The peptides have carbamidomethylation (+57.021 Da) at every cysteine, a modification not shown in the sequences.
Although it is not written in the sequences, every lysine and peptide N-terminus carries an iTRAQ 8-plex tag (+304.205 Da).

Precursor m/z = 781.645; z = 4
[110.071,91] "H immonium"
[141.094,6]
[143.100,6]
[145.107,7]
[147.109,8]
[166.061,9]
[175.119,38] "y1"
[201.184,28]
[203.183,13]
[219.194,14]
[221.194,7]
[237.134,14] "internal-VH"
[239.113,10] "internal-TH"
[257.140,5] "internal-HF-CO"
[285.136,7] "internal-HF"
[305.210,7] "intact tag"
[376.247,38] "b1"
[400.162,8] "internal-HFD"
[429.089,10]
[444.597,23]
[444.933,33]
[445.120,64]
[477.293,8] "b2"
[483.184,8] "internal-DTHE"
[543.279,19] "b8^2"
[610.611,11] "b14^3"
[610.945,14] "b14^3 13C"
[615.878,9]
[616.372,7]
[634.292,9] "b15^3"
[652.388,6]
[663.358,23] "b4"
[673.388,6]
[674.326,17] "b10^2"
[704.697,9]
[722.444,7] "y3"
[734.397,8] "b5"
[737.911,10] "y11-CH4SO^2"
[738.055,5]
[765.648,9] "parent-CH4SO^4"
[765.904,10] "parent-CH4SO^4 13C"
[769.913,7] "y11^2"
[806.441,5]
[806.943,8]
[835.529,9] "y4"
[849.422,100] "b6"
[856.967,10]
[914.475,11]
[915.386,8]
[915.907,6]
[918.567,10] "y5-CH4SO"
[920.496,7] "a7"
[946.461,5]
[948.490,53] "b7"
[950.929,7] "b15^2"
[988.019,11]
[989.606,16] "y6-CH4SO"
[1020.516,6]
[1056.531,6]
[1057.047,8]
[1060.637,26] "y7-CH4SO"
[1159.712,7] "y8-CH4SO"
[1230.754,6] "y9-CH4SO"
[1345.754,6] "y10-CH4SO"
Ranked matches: {"ATGEADVHFDTHEDAVAAM[Oxidation]LKDR": 0.99}
Modifications: oxidation on M19 | Elemental formula: C119[13C]14H211N37[15N]2O45S | Monoisotopic mass: 3122.5552 Da | Matched intensity: 64% | Cleavages seen: 14 of 22

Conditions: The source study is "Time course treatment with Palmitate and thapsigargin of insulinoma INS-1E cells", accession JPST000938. The sample was taken from Rattus rattus. Experimental condition: material: INS-1E insulinoma cells; strain: INS-1E. The protease used was trypsin. Note that the data were acquired on LTQ Orbitrap Velos with HCD fragmentation.